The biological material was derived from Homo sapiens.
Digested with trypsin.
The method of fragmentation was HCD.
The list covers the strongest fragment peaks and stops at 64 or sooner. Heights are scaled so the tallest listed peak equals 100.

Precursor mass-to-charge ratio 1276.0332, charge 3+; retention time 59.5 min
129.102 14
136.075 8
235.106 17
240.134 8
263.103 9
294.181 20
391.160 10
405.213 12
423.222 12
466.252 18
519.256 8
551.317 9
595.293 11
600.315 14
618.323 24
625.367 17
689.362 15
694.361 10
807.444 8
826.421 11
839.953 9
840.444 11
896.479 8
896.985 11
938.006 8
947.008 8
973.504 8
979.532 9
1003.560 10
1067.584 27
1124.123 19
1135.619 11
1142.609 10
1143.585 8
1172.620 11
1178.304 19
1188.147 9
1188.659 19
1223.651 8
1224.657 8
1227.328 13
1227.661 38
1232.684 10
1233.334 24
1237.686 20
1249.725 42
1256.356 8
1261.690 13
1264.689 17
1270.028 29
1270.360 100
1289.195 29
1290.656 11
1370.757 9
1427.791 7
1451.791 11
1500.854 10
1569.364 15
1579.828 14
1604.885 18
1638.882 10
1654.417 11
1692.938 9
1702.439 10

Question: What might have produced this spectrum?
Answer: DFQKVAHFIHRGIELTLQIQSDTGVRATLKEFK - near certain

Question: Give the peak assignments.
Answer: y1-H2O at 129.102 | a2 at 235.106 | b2 at 263.103 | y2 at 294.181 | b3 at 391.160 | y3-H2O at 405.213 | y3 at 423.222 | b4 at 519.256 | y4 at 551.317 | b5-H2O at 600.315 | b5 at 618.323 | y11++ at 625.367 | b6 at 689.362 | b7 at 826.421 | b14++ at 839.953 | b15++ at 896.479 | b15++ iso1 at 896.985 | b16-H2O++ at 938.006 | b16++ at 947.008 | b8 at 973.504 | b17++ at 1003.560 | b18++ at 1067.584 | b19++ at 1124.123 | b20++ at 1188.147 | y31+++ at 1188.659 | b10 at 1223.651 | b10 iso1 at 1224.657 | y11-NH3 at 1232.684 | y32+++ at 1237.686 | y11 at 1249.725 | precursor-H2O+++ at 1270.028 | precursor-NH3+++ at 1270.360 | b22++ at 1289.195 | y24++ at 1370.757 | y13 at 1451.791 | y26++ at 1500.854 | y27++ at 1569.364 | y14 at 1579.828 | y28++ at 1604.885 | y29++ at 1654.417 | y15 at 1692.938 | b30++ at 1702.439